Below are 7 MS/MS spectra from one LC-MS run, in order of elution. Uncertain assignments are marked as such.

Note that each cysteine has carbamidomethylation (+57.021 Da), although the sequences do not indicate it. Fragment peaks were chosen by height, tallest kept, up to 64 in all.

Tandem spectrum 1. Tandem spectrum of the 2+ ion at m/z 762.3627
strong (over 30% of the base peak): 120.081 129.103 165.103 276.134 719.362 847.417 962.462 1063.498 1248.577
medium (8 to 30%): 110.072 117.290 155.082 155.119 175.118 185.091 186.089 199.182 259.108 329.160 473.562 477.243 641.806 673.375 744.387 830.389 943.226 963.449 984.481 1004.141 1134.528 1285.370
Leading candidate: FQNATN(deam)QLENTSR, 98%
Chemical formula: C62H98N20O25; Calculated monoisotopic mass: 1522.7012 Da; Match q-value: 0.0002; Organism: Anaerostipes caccae; Residues the ladder does not order: F1-Q2, L8-E9, N10-S12
Labelled peaks: 175.118: y1, 477.243: y4, 719.362: y6, 847.417: y7, 962.462: y8, 1063.498: y9, 1134.528: y10, 1248.577: y11, 276.134: b2, 830.389: y7-NH3, 259.108: b2-NH3, 120.081: Imm-F

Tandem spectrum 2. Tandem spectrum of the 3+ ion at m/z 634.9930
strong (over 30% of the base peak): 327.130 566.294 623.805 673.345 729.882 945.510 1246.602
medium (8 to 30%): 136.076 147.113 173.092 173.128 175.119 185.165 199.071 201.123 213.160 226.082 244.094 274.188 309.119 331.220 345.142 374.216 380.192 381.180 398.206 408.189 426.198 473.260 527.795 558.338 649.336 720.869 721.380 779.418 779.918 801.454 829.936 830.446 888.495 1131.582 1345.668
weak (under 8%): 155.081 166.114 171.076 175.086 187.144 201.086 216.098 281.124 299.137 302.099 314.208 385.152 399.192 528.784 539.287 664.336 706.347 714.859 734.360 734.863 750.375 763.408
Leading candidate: ENTVIVDGEGSKDAIQAR at M+1, 99%
Chemical formula: C78H132N24O31; Calculated monoisotopic mass: 1900.9490 Da; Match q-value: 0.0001; Organism: Anaerostipes caccae; Residues the ladder does not order: E1-N2, G8-E9, K12-D13, A14-I15, Q16-A17
Labelled peaks: 175.119: y1, 374.216: y3, 558.338: y5, 801.454: y7, 888.495: y8, 945.510: y9, 473.260: y9++, 1131.582: y11, 566.294: y11++, 1246.602: y12, 623.805: y12++, 1345.668: y13, 673.345: y13++, 729.882: y14++, 779.418: y15++, 829.936: y16++, 244.094: b2, 345.142: b3, 528.784: y10-H2O++, 664.336: y13-H2O++, 720.869: y14-H2O++, 721.380: y14-NH3++, 226.082: b2-H2O, 327.130: b3-H2O, 426.198: b4-H2O, 539.287: b5-H2O, 216.098: a2, 173.128: internal TV-CO, 185.165: internal VI-CO, 201.123: internal TV, 213.160: internal VI, 302.099: internal DGE, 314.208: internal TVI, 779.918: y15++ 13C

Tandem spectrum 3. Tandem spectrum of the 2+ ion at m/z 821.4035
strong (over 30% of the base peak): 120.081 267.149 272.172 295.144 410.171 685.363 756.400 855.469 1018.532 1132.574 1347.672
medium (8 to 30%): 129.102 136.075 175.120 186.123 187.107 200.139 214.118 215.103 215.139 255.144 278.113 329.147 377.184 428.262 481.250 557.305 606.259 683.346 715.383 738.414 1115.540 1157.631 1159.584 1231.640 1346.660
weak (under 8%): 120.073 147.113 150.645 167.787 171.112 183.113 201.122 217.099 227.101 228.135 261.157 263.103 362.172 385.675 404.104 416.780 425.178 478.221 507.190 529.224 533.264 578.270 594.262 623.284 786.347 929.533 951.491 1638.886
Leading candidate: FFDVNYVAGAEGVPR at M+1, 90%
Chemical formula: C76H109N19O22; Calculated monoisotopic mass: 1639.7995 Da; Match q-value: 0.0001; Organism: Anaerostipes caccae; Residues the ladder does not order: G9-A10, G12-V13
Labelled peaks: 175.120: y1, 272.172: y2, 428.262: y4, 557.305: y5, 685.363: y7, 756.400: y8, 855.469: y9, 1018.532: y10, 1132.574: y11, 1231.640: y12, 1346.660: y13, 295.144: b2, 410.171: b3, 623.284: b5, 786.347: b6, 255.144: y2-NH3, 1115.540: y11-NH3, 606.259: b5-NH3, 267.149: a2, 171.112: internal VA, 186.123: internal VN-CO, 187.107: internal DV-CO, 214.118: internal VN, 215.103: internal DV, 228.135: internal VAG, 263.103: internal FD, 278.113: internal NY, 329.147: internal DVN, 362.172: internal FDV, 377.184: internal VNY, 120.081: Imm-F, 136.075: Imm-Y, 1347.672: y13 13C

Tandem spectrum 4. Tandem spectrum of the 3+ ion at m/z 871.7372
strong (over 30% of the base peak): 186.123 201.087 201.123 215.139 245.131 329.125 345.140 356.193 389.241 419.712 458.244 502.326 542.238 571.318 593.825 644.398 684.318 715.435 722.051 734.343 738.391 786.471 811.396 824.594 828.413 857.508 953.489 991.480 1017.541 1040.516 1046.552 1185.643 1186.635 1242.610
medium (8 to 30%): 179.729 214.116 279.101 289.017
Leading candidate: EIKAEGAEYCDCPACAAAAAILEK at M+2, 90%
Chemical formula: C109H175N29O39S3; Calculated monoisotopic mass: 2610.1764 Da; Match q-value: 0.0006; Organism: Anaerostipes caccae; Residues the ladder does not order: E1-E5, G6-E8, C10-C12, P13-A14, L22-K24
Labelled peaks: 389.241: y3, 502.326: y4, 644.398: y6, 715.435: y7, 786.471: y8, 857.508: y9, 1017.541: y10, 1185.643: y12, 571.318: b5, 828.413: b8, 991.480: b9, 811.396: b8-NH3, 215.139: a2, 201.087: internal AE, 542.238: internal PACAAA

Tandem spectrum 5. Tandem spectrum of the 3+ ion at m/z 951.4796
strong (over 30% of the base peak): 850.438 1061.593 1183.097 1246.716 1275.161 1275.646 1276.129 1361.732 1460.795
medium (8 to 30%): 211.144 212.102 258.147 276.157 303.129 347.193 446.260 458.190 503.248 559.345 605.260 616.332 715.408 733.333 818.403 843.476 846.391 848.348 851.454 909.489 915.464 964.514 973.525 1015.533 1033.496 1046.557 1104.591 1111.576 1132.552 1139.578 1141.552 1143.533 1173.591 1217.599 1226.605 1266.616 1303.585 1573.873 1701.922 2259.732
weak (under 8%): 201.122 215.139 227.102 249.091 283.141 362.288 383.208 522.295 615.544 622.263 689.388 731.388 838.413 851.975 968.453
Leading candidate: TSNPSSGEFQDQLVDGKPLYELVAEK at M+1, 99%
Chemical formula: C125H195N31O45; Calculated monoisotopic mass: 2850.3923 Da; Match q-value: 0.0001; Organism: Anaerostipes caccae; Residues the ladder does not order: T1-N3, G7-E8, F9-D11, G16-K17, P18-L19, Y20-E21, E25-K26
Labelled peaks: 276.157: y2, 347.193: y3, 446.260: y4, 559.345: y5, 851.454: y7, 1061.593: y9, 1246.716: y11, 1361.732: y12, 1460.795: y13, 1573.873: y14, 1701.922: y15, 1046.557: y18++, 1139.578: y20++, 1183.097: y21++, 1226.605: y22++, 1275.161: y23++, 303.129: b3, 258.147: y2-H2O, 522.295: y9-H2O++, 964.514: y17-NH3++, 1217.599: y22-H2O++, 1266.616: y23-NH3++, 211.144: internal PL, 212.102: internal NP, 458.190: internal PSSGE, 503.248: internal PLYE, 605.260: internal PSSGEF, 616.332: internal PLYEL, 715.408: internal PLYELV

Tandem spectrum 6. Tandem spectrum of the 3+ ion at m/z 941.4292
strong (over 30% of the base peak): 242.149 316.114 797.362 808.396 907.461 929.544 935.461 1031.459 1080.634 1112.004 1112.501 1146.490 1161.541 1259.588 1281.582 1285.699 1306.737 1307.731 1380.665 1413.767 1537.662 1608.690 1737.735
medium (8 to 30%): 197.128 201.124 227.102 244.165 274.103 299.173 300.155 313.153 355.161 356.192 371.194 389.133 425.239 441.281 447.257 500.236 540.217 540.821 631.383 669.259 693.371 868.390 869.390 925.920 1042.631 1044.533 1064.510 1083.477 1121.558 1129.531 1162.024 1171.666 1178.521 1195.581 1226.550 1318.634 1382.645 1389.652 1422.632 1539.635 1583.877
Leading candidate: ALGEEVGDSLLEADYLDYAKEMM(ox)DK at M+1, 60%; else ALGEEVGDSLLEADYLDYAKEM(ox)MDK at M+1, 35%
These differ only in where the modification sits.
Organism: Anaerostipes caccae
Labelled peaks, taking the likeliest candidate: 540.217: y4, 669.259: y5, 797.362: y6, 868.390: y7, 1031.459: y8, 1146.490: y9, 1259.588: y10, 1422.632: y11, 1537.662: y12, 1608.690: y13, 1737.735: y14, 925.920: y15++, 1083.477: y18++, 1112.004: y19++, 1161.541: y20++, 242.149: b3, 371.194: b4, 500.236: b5, 1129.531: y20-CH4SO++, 1281.582: y22-H2O++, 1195.581: b12-H2O, 300.155: internal LGE, 316.114: internal GEE, 869.390: y7 13C, 1112.501: y19++ 13C

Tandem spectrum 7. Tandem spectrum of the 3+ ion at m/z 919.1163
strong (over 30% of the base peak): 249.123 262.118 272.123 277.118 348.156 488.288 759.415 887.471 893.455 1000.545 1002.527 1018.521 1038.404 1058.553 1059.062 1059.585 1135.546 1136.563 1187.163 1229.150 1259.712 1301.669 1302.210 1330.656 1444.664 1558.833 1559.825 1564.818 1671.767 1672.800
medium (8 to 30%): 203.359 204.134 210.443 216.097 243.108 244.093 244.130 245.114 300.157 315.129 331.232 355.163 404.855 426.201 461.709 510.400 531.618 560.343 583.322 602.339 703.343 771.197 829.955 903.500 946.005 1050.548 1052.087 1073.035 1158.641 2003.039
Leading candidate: FEAFNFNVINIDGHNFDEIADALK at M+2, 90%
Chemical formula: C126H181N31O39; Calculated monoisotopic mass: 2752.3133 Da; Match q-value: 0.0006; Organism: Anaerostipes caccae; Residues the ladder does not order: F1-E2, F4-N5, F6-I9, N10-I11, D12-H14, N15-D17, E18-D21, A22-K24
Labelled peaks: 331.232: y3, 759.415: y7, 1135.546: y10, 1444.664: y13, 1671.767: y15, 1073.035: y19++, 277.118: b2, 348.156: b3, 249.123: a2

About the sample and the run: Species listed for the study: Anaerostipes caccae and Pseudoramibacter alactolyticus. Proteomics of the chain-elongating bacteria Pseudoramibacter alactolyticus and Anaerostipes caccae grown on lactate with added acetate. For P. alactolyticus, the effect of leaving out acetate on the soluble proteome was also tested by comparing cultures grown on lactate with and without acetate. The proteins were cleaved with trypsin. Which instrument and fragmentation? Q Exactive and HCD.